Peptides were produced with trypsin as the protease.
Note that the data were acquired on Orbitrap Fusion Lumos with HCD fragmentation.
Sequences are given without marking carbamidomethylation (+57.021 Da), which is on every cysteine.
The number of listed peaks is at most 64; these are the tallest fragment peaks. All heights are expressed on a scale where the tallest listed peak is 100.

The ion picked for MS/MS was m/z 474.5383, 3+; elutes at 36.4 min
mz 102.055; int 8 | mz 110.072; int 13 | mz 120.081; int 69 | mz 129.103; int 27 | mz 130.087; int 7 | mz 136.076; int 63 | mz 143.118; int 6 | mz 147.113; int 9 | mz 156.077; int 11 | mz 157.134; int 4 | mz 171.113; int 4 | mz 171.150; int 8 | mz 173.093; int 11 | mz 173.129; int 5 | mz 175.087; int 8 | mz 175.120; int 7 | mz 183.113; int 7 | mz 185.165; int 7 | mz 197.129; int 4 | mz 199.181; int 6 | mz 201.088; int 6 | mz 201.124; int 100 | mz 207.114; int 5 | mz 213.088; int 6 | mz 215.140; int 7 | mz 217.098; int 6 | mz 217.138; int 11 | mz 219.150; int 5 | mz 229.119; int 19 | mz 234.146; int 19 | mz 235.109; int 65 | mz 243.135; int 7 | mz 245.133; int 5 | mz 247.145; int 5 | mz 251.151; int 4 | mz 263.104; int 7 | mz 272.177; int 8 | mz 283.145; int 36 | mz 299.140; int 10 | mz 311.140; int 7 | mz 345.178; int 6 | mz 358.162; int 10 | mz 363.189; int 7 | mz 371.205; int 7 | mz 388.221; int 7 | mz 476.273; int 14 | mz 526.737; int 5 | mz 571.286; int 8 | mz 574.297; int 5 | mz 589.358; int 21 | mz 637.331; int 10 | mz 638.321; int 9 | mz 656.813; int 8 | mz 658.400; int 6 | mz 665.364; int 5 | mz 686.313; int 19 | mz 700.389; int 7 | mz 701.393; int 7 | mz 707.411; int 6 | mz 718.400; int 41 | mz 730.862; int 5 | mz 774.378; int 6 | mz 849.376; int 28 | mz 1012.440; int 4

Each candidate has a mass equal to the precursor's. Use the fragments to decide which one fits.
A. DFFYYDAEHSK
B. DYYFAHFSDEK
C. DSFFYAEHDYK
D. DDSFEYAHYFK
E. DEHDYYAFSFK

Choose A, DFFYYDAEHSK. b and y ions matched: 8 for A, 1 for B, 1 for C, 1 for D and 1 for E.

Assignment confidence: 0.99
Peak assignments: y1 +K = 147.113, y2 +S = 234.146, y3 +H = 371.205, y5 +AE = 571.286, y6 +D = 686.313, y7 +Y = 849.376, y8 +Y = 1012.440, b2 +DF = 263.104, y1-H2O = 129.103, y1-NH3 = 130.087, a2 = 235.109, immonium E = 102.055, immonium H = 110.072, immonium F = 120.081, immonium Y = 136.076